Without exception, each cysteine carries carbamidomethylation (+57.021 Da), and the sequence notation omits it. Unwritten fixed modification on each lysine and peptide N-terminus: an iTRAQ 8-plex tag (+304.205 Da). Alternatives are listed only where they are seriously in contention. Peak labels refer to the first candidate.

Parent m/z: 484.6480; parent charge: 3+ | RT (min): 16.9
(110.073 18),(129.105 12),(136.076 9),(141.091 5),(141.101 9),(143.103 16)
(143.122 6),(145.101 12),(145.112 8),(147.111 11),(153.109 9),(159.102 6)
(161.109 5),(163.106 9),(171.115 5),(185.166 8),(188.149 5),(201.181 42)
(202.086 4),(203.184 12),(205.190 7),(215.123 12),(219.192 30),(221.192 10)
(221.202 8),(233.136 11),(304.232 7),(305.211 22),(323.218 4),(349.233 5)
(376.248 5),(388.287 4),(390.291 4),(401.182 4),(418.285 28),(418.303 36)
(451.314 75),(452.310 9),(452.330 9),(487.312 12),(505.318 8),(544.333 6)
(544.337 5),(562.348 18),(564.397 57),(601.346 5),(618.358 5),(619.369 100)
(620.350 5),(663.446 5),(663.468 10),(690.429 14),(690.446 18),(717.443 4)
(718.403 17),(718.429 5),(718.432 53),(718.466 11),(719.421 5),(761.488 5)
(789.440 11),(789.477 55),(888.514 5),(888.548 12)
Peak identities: cleaved tag 305.211 | b1 418.303 | y1 451.314 | b2-18 487.312 | b3-18 544.337 | b3 562.348 | y2 564.397 | b4 619.369 | y3 663.468 | a5 690.446 | b5 718.432 | b6 789.477 | b7 888.548
Rank 1: LSGGVAVIK, probability 50% / LSGGVAVLK, probability 50%

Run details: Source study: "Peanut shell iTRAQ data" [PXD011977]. Sample from Arachis hypogaea. Recorded for this sample: run type: fraction series; material: shell; extract: high-pH reversed-phase peptide fraction; itraq channels: mixed treatment conditions. The protein sample was treated with trypsin for digestion. Instrument for these spectra: TripleTOF 5600.